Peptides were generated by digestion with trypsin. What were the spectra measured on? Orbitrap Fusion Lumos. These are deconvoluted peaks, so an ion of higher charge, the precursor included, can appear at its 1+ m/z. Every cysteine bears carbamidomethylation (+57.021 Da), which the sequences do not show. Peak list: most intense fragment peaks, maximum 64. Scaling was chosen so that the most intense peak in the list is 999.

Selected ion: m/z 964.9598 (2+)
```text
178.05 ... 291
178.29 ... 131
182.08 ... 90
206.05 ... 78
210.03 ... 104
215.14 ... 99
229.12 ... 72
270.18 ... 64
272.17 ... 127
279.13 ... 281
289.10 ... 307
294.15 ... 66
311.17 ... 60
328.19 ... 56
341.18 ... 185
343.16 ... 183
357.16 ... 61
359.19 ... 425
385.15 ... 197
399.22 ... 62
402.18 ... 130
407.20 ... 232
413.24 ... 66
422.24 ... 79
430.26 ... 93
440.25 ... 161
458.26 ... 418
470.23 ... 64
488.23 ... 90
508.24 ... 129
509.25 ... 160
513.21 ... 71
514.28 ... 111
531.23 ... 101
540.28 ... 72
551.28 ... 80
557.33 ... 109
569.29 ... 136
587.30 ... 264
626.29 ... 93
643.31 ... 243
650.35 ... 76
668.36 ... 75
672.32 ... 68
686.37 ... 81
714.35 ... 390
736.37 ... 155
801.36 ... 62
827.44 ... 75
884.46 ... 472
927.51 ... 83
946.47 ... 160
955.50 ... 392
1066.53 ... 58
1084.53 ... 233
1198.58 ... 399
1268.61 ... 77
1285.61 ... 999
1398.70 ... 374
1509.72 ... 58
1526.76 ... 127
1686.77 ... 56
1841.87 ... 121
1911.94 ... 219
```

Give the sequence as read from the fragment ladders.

The precursor is at m/z 964.9598, its charge is 2+, and its neutral mass is 1927.905 Da.

With water plus a proton (19.018) as the starting point, the y ladder from the C-terminus reads:
y2 272.17: +253.15 = tentatively P + R, order unknown
y4 514.28: +242.11 = tentatively E + L/I, or N + Q, order unknown
y5 643.31: +129.03 = E
y6 714.35: +71.04 = A
y7 827.44: +113.09 = L/I
y8 884.46: +57.02 = G
y9 955.50: +71.04 = A
y10 1084.53: +129.03 = E
y11 1198.58: +114.05 = N
y12 1285.61: +87.03 = S
y13 1398.70: +113.09 = L/I
y14 1526.76: +128.06 = Q
y15 1686.77: +160.01 = C(+57.02)
End of the y ladder to MH+: 242.14 = tentatively E + L/I, or K + N, order unknown

Partial sequence: (242.14 Da)CQLSNEAGLAE(242.11 Da)(253.15 Da). Leu and Ile weigh the same, so both are written L.

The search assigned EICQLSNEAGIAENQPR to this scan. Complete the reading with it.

The gap of 242.14 is EI, calculated 242.127.
The gap of 242.11 is NQ, calculated 242.102.
The gap of 253.15 is PR, calculated 253.154.
The whole peptide comes to 1927.906 Da, against 1927.905 measured.

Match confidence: secure, 99%
Peak assignments:
215.14  a2
272.17  y2
289.10  internal CQ
385.15  b3-18
402.18  internal ICQ
513.21  b4-18
514.28  y4
531.23  b4
626.29  b5-18
643.31  y5
714.35  y6
827.44  y7
884.46  y8
955.50  y9
1066.53  y10-18
1084.53  y10
1198.58  y11
1268.61  b12-18
1285.61  y12
1398.70  y13
1509.72  y14-17
1526.76  y14
1686.77  y15